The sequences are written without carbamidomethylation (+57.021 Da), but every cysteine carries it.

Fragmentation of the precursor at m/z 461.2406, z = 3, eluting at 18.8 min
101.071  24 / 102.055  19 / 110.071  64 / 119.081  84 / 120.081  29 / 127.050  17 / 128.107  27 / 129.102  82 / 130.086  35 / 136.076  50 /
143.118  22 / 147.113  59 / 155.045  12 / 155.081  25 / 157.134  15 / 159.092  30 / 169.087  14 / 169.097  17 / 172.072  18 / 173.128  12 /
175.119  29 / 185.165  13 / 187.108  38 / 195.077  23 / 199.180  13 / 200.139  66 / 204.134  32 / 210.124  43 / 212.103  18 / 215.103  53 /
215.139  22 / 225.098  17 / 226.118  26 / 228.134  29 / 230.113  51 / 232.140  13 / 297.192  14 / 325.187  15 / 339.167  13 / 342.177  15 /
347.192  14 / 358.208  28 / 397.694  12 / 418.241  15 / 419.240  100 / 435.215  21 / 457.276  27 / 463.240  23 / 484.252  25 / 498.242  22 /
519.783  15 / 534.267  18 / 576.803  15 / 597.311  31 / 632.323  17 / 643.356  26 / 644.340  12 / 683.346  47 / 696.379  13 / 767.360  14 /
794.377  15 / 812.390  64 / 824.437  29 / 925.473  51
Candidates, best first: {"TQNLLEAQHAEK": "firm"}
Modifications: none; Calculated mass: 1380.6997 Da; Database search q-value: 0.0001; Precursor neutral mass: 1380.700 Da
Identified fragments:
y1 147.113
y3 347.192
y4 484.252
y6 683.346
y6²⁺ 342.177
y7 812.390
y8 925.473
y8²⁺ 463.240
y9²⁺ 519.783
y10²⁺ 576.803
b2 230.113
y1-H2O 129.102
y1-NH3 130.086
y7-H2O 794.377
y7-H2O²⁺ 397.694
y11-NH3²⁺ 632.323
b2-H2O 212.103
Imm-Q 101.071
Imm-E 102.055
Imm-H 110.071

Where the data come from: The digesting enzyme was trypsin. Peptides were fragmented with HCD and the spectra were recorded on Orbitrap Exploris 480.